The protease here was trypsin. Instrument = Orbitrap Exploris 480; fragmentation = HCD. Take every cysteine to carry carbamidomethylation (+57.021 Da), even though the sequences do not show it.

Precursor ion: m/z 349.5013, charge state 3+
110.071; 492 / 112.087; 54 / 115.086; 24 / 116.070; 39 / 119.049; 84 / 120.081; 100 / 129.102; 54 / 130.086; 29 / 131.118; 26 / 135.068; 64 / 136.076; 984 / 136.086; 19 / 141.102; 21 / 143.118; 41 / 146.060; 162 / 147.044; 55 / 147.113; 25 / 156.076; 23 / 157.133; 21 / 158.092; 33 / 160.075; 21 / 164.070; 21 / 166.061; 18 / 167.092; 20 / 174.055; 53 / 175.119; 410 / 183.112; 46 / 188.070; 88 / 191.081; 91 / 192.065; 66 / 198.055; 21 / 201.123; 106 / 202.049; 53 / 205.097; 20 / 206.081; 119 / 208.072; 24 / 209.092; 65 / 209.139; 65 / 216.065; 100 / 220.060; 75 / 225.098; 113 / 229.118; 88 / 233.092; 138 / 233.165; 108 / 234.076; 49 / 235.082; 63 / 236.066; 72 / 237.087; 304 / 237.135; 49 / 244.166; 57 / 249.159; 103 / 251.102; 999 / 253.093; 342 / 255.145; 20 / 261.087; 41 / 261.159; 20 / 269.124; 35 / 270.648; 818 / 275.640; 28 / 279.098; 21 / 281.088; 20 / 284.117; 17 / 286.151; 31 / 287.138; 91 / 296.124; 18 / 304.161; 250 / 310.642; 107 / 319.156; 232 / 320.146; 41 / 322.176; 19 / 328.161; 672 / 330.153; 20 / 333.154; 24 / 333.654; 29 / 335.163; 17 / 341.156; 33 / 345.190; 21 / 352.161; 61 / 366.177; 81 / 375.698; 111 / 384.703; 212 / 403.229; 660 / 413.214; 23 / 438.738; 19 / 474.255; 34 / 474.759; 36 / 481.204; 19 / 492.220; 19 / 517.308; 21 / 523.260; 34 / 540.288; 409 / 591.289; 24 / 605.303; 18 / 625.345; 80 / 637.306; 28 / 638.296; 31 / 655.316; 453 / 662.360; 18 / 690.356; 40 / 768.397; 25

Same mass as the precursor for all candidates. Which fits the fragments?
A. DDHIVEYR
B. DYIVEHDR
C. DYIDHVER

Option C, DYIDHVER.

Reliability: confident
Peak assignments: 251.102 -> a(2), 136.076 -> imm(Y), 270.648 -> y(4)²⁺, 328.161 -> y(5)²⁺, 403.229 -> y(3), 110.071 -> imm(H), 655.316 -> y(5), 175.119 -> y(1), 540.288 -> y(4), 253.093 -> internal DH, 304.161 -> y(2), 319.156 -> y(5)-H2O²⁺, 384.703 -> y(6)²⁺, 225.098 -> internal DH-CO, 375.698 -> y(6)-H2O²⁺, 201.123 -> internal ID-CO, 287.138 -> y(2)-NH3, 229.118 -> internal ID, 366.177 -> internal IDH, 209.139 -> internal HV-CO, 352.161 -> internal DHV, 112.087 -> imm(R-NH3), 237.135 -> internal HV, 261.087 -> b(2)-H2O, 523.260 -> y(4)-NH3, 158.092 -> y(1)-NH3, 286.151 -> y(2)-H2O, 637.306 -> y(5)-H2O, 768.397 -> y(6), 279.098 -> b(2), 481.204 -> internal DHVE